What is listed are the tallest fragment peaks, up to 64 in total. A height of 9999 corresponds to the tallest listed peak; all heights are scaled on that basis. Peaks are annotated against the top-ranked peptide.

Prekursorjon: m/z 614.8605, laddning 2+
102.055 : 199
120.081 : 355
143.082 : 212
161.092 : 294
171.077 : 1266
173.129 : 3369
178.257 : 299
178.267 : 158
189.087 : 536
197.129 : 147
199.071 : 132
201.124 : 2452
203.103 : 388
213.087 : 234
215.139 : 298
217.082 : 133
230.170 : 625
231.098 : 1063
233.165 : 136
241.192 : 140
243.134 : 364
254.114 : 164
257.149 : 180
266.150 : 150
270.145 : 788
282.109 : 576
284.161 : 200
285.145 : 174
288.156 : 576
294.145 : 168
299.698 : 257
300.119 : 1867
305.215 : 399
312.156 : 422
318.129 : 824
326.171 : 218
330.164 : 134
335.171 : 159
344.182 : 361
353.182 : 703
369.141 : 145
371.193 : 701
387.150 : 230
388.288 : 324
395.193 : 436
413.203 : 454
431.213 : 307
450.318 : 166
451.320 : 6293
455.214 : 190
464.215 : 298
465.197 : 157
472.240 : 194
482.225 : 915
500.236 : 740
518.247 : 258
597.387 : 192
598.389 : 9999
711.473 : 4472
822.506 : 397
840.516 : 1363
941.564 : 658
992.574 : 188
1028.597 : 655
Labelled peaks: 598.389: y2 | 451.320: y1 | 711.473: y3 | 173.129: a2 | 201.124: b2 | 300.119: int STE-18 | 840.516: y4 | 171.077: int ST-18 | 231.098: int TE | 318.129: int STE | 270.145: b3-18 | 500.236: b5-18 | 371.193: b4-18 | 941.564: y5 | 1028.597: y6 | 288.156: b3 | 189.087: int ST | 305.215: cleaved tag | 822.506: y4-18 | 203.103: int TE-28 | 243.134: int EL | 344.182: int TEL | 120.081: immonium F | 431.213: int LSTE | 215.139: int EL-28 | 161.092: int ST-28 | 518.247: b5 | 213.087: int TE-18 | 326.171: int TEL-18 | 102.055: immonium E
Candidate: SLSTELFK[TMTpro]
Probability correct: 0.50
Other contenders: SLSTEIFK[TMTpro] (prob. 0.50)
The I/L forms fit the peaks equally well.
Observed mass: 1227.706 Da

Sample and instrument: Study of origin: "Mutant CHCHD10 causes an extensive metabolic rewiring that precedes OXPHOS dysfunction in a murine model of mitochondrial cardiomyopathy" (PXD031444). This one is from Mus musculus. The sample: material: heart. Enzyme used for proteolysis: trypsin. Instrument and fragmentation method: Orbitrap Fusion Lumos, HCD.